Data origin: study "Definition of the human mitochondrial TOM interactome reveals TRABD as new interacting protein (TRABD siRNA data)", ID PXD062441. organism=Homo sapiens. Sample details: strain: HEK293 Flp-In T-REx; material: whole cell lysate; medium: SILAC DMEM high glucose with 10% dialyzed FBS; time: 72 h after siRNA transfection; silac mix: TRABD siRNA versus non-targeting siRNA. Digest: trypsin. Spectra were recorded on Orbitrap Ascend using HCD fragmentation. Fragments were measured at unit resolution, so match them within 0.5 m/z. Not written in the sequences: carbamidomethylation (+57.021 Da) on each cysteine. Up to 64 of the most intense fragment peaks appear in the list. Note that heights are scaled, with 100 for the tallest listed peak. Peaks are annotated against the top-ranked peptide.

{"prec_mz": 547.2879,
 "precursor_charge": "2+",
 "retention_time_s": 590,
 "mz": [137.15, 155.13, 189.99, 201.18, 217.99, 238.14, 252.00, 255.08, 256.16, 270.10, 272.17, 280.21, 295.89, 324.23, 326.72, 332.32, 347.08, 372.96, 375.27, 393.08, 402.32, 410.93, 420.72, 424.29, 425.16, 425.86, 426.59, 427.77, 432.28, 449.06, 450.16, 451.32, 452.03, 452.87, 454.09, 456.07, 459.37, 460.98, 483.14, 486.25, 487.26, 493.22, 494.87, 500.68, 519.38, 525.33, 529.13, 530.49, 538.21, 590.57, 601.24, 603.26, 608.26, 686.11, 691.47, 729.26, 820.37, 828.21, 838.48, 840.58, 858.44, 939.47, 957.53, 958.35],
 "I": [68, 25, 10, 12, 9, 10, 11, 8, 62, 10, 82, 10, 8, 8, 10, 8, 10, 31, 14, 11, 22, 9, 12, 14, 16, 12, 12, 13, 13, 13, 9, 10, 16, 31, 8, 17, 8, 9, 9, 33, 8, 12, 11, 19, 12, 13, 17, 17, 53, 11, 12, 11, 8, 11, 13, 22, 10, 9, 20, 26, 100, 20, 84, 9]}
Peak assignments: y1 (155.13), y2 (256.16), y4 (486.25), y5 (601.24), y6 (729.26), y7 (858.44), y8 (957.53), b4 (493.22), b5 (608.26), b7 (838.48), b8 (939.47), y1-H2O (137.15), b7-H2O (820.37), parent-H2O²⁺ (538.21), y4 isotope (487.26), y8 isotope (958.35)
Plausible peptides:
#1 K(+8)VEQDTETK(+8) (high)
Elemental formula: C32[13C]12H76N8[15N]4O19
Calculated monoisotopic mass: 1092.5634 Da
Error: -1.9 ppm
Bond coverage: 7 of 8
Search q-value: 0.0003
Neutral mass: 1092.561 Da
Order taken from the database: T6-E7